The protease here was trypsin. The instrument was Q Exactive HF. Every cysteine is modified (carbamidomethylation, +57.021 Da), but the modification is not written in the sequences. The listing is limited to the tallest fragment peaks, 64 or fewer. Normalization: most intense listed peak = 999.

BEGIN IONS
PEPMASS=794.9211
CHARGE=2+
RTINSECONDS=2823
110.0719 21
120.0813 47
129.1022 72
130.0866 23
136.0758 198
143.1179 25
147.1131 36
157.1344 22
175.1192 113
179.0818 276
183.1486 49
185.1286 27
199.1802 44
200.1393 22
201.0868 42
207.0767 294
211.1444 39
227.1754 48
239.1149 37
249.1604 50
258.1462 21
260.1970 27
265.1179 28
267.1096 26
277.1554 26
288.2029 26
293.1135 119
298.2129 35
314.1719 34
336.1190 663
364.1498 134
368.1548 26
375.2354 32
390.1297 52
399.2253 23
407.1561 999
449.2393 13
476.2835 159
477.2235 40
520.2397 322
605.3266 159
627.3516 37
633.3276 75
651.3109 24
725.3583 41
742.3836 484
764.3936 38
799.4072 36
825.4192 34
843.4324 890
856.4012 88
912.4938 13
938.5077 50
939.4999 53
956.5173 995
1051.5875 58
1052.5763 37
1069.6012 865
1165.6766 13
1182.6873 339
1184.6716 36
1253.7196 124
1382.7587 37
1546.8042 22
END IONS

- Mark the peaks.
  H immonium = 110.0719, Y immonium = 136.0758, int(AL-CO) = 157.1344, y1 = 175.1192, a1 = 179.0818, int(AL) = 185.1286, int(LL-CO) = 199.1802, int(EA) = 201.0868, b1 = 207.0767, int(LL) = 227.1754, int(TH) = 239.1149, int(HE) = 267.1096, y2 = 288.2029, int(ALL) = 298.2129, int(EAL) = 314.1719, b2 = 336.1190, int(THE) = 368.1548, y3 = 375.2354, b3 = 407.1561, y4 = 476.2835, b4 = 520.2397, y5 = 605.3266, b5 = 633.3276, y6-NH3 = 725.3583, y6 = 742.3836, y7-H2O = 825.4192, y7 = 843.4324, y8-H2O = 938.5077, y8 = 956.5173, y9-H2O = 1051.5875, y9-NH3 = 1052.5763, y9 = 1069.6012, y10 = 1182.6873, y11 = 1253.7196, y12 = 1382.7587

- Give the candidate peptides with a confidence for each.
  1. [+43.0058]-YEALLLTHETSIR	0.90

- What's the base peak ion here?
  The m/z 407.1561 peak is b3, meaning the first 3 residues (YEA), charge 1+.

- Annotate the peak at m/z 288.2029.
  For m/z 288.2029, the assignment is y2: the last 2 residues (IR), charge 1+.